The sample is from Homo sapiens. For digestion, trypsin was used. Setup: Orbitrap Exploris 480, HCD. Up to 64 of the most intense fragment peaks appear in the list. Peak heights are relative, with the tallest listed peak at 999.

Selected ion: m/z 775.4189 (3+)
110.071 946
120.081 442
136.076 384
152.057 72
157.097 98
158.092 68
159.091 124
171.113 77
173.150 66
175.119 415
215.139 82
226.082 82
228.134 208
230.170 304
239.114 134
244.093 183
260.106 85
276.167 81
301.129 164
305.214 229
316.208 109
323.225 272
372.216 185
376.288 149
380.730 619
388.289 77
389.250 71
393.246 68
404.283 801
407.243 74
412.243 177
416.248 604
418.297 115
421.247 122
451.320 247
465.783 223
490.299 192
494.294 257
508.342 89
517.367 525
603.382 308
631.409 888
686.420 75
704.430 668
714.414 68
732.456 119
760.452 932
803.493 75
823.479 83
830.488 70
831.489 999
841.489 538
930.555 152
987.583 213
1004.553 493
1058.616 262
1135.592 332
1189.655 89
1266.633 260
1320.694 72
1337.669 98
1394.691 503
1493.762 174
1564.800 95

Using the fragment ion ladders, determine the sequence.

The neutral mass is 2323.235 Da for the 3+ precursor at m/z 775.4189.

From a start of water plus a proton (19.018), the y ions read from the C-terminal end:
y1 175.119: +156.101 = R
y2 276.167: +101.048 = T
y3 389.250: +113.083 = L/I
y4 490.299: +101.049 = T
y5 603.382: +113.083 = L/I
y6 704.430: +101.048 = T
y7 841.489: +137.059 = H
y8 1004.553: +163.064 = Y
y9 1135.592: +131.039 = M
y10 1266.633: +131.041 = M
y11 1337.669: +71.036 = A
y12 1394.691: +57.022 = G
y13 1493.762: +99.071 = V
y14 1564.800: +71.038 = A
Subtracting the last y ion from MH+: 759.44 = a stretch of undetermined residues

The b ions, taken from the N-terminus, build up from a proton (1.007):
b1 404.283: +403.276 = V with the terminal +304.21
b2 517.367: +113.084 = L/I
b3 631.409: +114.042 = N
b4 760.452: +129.043 = E
b5 831.489: +71.037 = A
b6 930.555: +99.066 = V
b7 987.583: +57.028 = G
b8 1058.616: +71.033 = A
b9 1189.655: +131.039 = M
b10 1320.694: +131.039 = M

The assignment is [TMTpro]-VLNEAVGAMMYHTITLTR, and calculation gives its mass as 2323.235 Da. The steps do not tell L from I, so the letters chosen there are not shown by the ladders.

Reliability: 99%
Fragment ions: H immonium (110.071) | Y immonium (136.076) | internal VG (157.097) | y1-NH3 (158.092) | internal AV (171.113) | y1 (175.119) | internal TI (215.139) | internal NE-H2O (226.082) | internal LN (228.134) | internal HT (239.114) | internal NE (244.093) | internal GAM (260.106) | y2 (276.167) | internal YH (301.129) | tag ion (305.214) | a1 (376.288) | y3 (389.250) | b1 (404.283) | y7-H2O^2 (412.243) | y7^2 (421.247) | y4 (490.299) | b2 (517.367) | y5 (603.382) | b3 (631.409) | y6-H2O (686.420) | y6 (704.430) | a4 (732.456) | b4 (760.452) | a5 (803.493) | y7-H2O (823.479) | b5 (831.489) | y7 (841.489) | b6 (930.555) | b7 (987.583) | y8 (1004.553) | b8 (1058.616) | y9 (1135.592) | b9 (1189.655) | y10 (1266.633) | b10 (1320.694) | y11 (1337.669) | y12 (1394.691) | y13 (1493.762) | y14 (1564.800)